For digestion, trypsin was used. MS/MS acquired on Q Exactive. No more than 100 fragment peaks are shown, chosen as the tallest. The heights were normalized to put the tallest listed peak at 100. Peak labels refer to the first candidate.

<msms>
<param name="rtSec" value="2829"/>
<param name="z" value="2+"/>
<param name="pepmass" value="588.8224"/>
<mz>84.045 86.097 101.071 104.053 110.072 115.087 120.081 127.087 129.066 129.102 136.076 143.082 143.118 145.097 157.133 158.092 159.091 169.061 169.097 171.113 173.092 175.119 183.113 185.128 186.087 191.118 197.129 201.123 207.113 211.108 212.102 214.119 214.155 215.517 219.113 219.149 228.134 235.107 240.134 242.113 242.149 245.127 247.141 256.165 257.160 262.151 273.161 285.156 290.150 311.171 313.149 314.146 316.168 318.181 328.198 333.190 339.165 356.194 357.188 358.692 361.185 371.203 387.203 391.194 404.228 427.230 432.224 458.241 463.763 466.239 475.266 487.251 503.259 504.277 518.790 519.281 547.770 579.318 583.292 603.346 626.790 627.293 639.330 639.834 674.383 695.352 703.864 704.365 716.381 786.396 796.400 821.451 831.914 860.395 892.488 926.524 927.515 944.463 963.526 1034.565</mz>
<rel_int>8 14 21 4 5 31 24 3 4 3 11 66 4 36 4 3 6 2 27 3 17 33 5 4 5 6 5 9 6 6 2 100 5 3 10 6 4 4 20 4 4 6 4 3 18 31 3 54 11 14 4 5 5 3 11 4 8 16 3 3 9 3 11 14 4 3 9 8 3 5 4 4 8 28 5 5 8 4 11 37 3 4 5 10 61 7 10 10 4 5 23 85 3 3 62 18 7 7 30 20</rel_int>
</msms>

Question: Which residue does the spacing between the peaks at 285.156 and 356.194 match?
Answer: Difference 71.038, in line with alanine (A) (residue mass 71.037).

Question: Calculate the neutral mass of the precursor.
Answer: The m/z less the proton mass (1.00728), all multiplied by 2, is 1175.630 Da.

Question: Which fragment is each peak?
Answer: imm E-H2O = 84.045, imm L/I = 86.097, a2 = 115.087, imm F = 120.081, b2 = 143.082, internal AV-CO = 143.118, y1-NH3 = 158.092, internal AV = 171.113, y1 = 175.119, internal AF-CO = 191.118, b3 = 214.119, internal AF = 219.113, y2-NH3 = 245.127, a4 = 257.160, y2 = 262.151, b4 = 285.156, internal AAF = 290.150, internal FAV = 318.181, a5 = 328.198, b5 = 356.194, internal AAAF = 361.185, y3 = 391.194, a6 = 475.266, y4-NH3 = 487.251, b6 = 503.259, y4 = 504.277, y5 = 603.346, y6 = 674.383, y7 = 821.451, y8 = 892.488, y9 = 963.526, y10 = 1034.565

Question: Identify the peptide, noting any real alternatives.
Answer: AAAAAFAVLESR
Match probability: 99%
Other candidates: nothing close

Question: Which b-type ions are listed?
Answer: b2, b3, b4, b5 and b6.

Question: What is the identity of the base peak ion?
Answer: mz=214.119; ion=b3; description=the first 3 residues (AAA), charge 1+

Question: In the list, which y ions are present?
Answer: y1, y2, y3, y4, y5, y6, y7, y8, y9 and y10.

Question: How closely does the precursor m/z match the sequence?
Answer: With a calculated m/z of 588.8222, the error comes to +0.3 ppm.